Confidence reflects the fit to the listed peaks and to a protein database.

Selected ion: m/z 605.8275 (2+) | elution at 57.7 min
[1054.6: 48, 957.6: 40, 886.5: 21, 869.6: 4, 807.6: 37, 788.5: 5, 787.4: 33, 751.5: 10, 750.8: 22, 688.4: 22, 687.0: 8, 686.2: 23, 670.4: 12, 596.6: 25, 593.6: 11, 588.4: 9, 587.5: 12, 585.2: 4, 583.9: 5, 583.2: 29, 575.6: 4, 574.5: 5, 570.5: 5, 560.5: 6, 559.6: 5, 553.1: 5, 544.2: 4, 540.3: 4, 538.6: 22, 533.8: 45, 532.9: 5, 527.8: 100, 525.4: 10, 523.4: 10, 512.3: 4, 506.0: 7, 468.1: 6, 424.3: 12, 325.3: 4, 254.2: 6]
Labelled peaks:
b2+: 254.2
b3+: 325.3
b4+: 424.3
b5+: 523.4
y5+: 525.4
y10++: 527.8
y6-H2O+: 670.4
y6+: 688.4
y7+: 787.4
y7+ 13C: 788.5
y8-NH3+: 869.6
y8+: 886.5
y9+: 957.6
y10+: 1054.6
Candidate: (+57.02)-VPAVVYGYGTK (fair)
Observed mass: 1209.640 Da

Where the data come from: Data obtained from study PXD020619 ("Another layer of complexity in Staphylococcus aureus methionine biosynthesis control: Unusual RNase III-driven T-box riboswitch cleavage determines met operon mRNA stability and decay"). The biological material was derived from Staphylococcus aureus subsp. aureus str. Newman. The sample: strain: Newman; material: cells; medium: chemically defined medium without methionine; treatment: methionine addition after methionine deprivation; dose: 10 mM methionine; time: 60 min after methionine addition; method: Orbitrap Elite, label-free. enzyme=trypsin. Fragmentation mode: CID. Expect fragment mass errors of up to 0.5 m/z.